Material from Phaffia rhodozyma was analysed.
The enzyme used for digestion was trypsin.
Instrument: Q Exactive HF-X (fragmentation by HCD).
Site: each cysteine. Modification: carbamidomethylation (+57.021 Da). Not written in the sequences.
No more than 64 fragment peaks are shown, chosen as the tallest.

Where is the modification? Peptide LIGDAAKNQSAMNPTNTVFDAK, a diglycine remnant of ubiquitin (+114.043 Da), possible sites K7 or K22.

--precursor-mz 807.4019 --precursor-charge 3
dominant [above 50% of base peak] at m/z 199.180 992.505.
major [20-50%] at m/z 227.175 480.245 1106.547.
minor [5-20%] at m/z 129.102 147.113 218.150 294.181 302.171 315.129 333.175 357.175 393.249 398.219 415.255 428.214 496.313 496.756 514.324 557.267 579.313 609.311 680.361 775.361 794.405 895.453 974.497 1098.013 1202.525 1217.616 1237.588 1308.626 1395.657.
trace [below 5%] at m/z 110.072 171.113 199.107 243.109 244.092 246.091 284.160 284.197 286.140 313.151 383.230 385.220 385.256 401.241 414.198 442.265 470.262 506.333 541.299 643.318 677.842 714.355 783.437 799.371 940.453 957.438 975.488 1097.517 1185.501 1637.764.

The ions y2 at 218.150, y4 at 480.245 and y9 at 992.505 fit K7 and not K22. With the modification at K7, the peptide reads LIGDAAK[+114.0429]NQSAMNPTNTVFDAK.

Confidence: high
Matched peaks:
ion	m/z
a2	199.180
y9	992.505
b2	227.175
y10	1106.547
y4	480.245
y2	218.150
y9++	496.756
y11	1237.588
y7	794.405
y5	579.313
y8	895.453
y3	333.175
y6	680.361
y20++ iso1	1098.013
y9-H2O	974.497
y1	147.113
y13	1395.657
y1-H2O	129.102
y12	1308.626
int(IGDA)	357.175
int(GDAA)	315.129
int(MN)	246.091
int(GDA)	244.092
int(NQ)	243.109
b3	284.197
int(IG)	171.113
int(NPT)	313.151
y16++	940.453
int(IGD)	286.140
int(PT)	199.107
y15	1637.764
b6	541.299
b7	783.437
a5	442.265
int(AAK[+114.0429])	385.220
y20++	1097.517
int(PTNT)	414.198
b5	470.262